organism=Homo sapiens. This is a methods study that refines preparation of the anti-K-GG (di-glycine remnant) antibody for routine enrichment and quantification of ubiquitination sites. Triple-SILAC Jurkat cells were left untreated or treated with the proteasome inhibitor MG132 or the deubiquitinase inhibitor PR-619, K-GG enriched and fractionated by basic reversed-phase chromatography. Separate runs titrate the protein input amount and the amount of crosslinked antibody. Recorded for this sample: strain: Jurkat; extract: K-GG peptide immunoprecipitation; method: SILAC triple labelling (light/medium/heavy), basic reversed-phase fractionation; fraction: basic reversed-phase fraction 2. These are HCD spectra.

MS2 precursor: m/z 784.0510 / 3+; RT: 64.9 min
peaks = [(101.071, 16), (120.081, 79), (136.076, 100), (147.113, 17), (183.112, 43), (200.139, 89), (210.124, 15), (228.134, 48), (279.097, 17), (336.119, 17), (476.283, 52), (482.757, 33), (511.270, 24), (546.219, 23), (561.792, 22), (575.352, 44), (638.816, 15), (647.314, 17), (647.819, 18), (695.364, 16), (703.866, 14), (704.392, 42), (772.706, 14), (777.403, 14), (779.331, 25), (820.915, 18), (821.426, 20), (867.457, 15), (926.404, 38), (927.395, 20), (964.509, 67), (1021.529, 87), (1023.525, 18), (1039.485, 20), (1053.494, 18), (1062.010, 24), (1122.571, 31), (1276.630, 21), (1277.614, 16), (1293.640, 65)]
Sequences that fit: {"QVYDGFSFIGN[+0.9840]TGPYEVSKKL": 0.55}
Measured neutral mass: 2349.131 Da
Ion assignments: {"101.071": "a1", "120.081": "imm F", "136.076": "imm Y", "200.139": "a2", "210.124": "b2-H2O", "228.134": "b2", "279.097": "internal YD", "336.119": "internal YDG", "546.219": "b5-NH3", "638.816": "y12-NH3²⁺", "695.364": "y13-NH3²⁺", "777.403": "y14²⁺", "779.331": "b7-H2O", "820.915": "y15²⁺", "926.404": "b8-H2O", "927.395": "b8-NH3", "1039.485": "b9-H2O", "1053.494": "y19-NH3²⁺", "1062.010": "y19²⁺", "1276.630": "y12-NH3"}